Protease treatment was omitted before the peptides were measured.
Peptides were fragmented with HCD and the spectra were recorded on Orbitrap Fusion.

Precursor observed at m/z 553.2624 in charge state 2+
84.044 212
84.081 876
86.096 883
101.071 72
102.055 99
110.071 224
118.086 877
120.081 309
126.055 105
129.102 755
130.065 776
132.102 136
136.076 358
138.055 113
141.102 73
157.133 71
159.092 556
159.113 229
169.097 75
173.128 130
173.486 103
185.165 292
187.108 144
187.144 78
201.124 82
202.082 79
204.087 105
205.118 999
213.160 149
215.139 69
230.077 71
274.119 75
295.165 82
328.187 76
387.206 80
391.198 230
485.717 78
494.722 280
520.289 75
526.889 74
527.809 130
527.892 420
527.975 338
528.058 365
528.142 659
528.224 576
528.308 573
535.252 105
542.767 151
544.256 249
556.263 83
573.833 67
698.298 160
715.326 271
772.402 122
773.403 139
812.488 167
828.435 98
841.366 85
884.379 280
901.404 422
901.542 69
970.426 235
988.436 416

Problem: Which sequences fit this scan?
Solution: VLDNSGEWSV (prob. 0.99)

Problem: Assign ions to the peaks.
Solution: immonium E-H2O at 84.044, immonium L/I at 86.096, immonium E at 102.055, y1 at 118.086, immonium W at 159.092, a2 at 185.165, y2-H2O at 187.108, y2 at 205.118, b2 at 213.160, b3 at 328.187, y3 at 391.198, precursor-H2O++ at 544.256, b7-NH3 at 698.298, b7 at 715.326, b8-NH3 at 884.379, b8 at 901.404, b9-H2O at 970.426, b9 at 988.436

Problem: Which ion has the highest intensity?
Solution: The signal at m/z 205.118 is annotated y2: the last 2 residues (SV), charge 1+.

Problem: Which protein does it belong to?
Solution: Dephospho-CoA kinase domain-containing protein (DCAKD, Q8WVC6), residues 175 to 184.